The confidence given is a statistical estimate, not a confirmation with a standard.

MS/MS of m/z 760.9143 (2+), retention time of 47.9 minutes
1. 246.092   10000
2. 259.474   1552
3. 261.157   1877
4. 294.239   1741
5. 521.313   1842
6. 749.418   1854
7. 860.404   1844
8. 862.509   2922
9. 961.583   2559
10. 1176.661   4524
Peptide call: MNVSQVILDLFNK
Assignment confidence: 99%
Other possibilities: none
Mods: none
Chemical formula: C68H113N17O20S
Calculated mass: 1519.8069 Da
Precursor mass error: +4.7 ppm
Bond coverage: 7 of 12
Measured neutral mass: 1519.814 Da
Order not shown by the fragments: M1-N2, S4-Q5, L8-D9, L10-F11, N12-K13
Fragment matches: 246.09 = b2, 261.16 = y2, 521.31 = y4, 749.42 = y6, 862.51 = y7, 961.58 = y8, 1176.66 = y10

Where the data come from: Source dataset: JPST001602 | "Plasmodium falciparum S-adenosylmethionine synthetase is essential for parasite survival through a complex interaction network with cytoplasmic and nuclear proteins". Recorded for this sample: organism: Plasmodium falciparum; strain: NF54; extract: streptavidin pull-down of biotinylated proteins; method: nanoLC-MS/MS Orbitrap Exploris 480 DDA positive mode. Proteins were cut into peptides with trypsin. Dissociation method: HCD.